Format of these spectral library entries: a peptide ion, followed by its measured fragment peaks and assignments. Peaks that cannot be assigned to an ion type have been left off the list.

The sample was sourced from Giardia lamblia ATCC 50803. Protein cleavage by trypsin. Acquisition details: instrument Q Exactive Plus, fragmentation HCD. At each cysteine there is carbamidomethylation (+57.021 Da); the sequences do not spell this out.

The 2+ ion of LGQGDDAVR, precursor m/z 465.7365
72.081 9 Imm-V
84.045 11 Imm-Q-NH3
86.097 100 Imm-L/I
101.071 29 Imm-Q
143.118 8 a2
171.113 13 b2
175.119 20 y1
186.087 6 internal GQ
274.187 10 y2
345.224 11 y3
371.677 20 y7-H2O++
460.252 11 y4
575.282 5 y5
632.300 32 y6
743.327 5 y7-NH3
760.356 5 y7
800.352 5 y8-NH3
817.379 24 y8
Chance of being right: 99%

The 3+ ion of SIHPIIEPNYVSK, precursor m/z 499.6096
110.072 39 Imm-H
129.102 100 y1-H2O
130.086 18 y1-NH3
136.076 58 Imm-Y
147.113 43 y1
173.129 65 a2
183.113 12 b2-H2O
201.124 58 b2
234.145 12 y2
338.182 19 b3
354.189 11 y6++
548.321 22 b5
661.407 12 b6
707.373 23 y6
Chance of being right: 99%

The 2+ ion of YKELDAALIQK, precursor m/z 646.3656
101.071 9 Imm-Q
129.102 100 y1-H2O
130.086 5 y1-NH3
136.076 21 Imm-Y
147.113 12 y1
257.160 6 y2-H2O
258.144 12 y2-NH3
275.139 5 b2-NH3
275.171 11 y2
292.165 18 b2
388.256 8 y3
421.208 12 b3
564.834 13 y10++
643.413 7 y6
758.440 10 y7
871.524 13 y8
904.477 6 b8
1000.567 26 y9
Chance of being right: 99%

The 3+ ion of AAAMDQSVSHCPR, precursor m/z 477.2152
101.071 20 Imm-Q
110.072 100 Imm-H
115.087 61 a2
143.081 54 b2
175.119 49 y1
272.172 18 y2
285.134 28 y4++
543.243 32 y9++
608.762 20 y10++
644.280 26 y11++
656.289 30 y5
842.395 22 y7
Chance of being right: 99%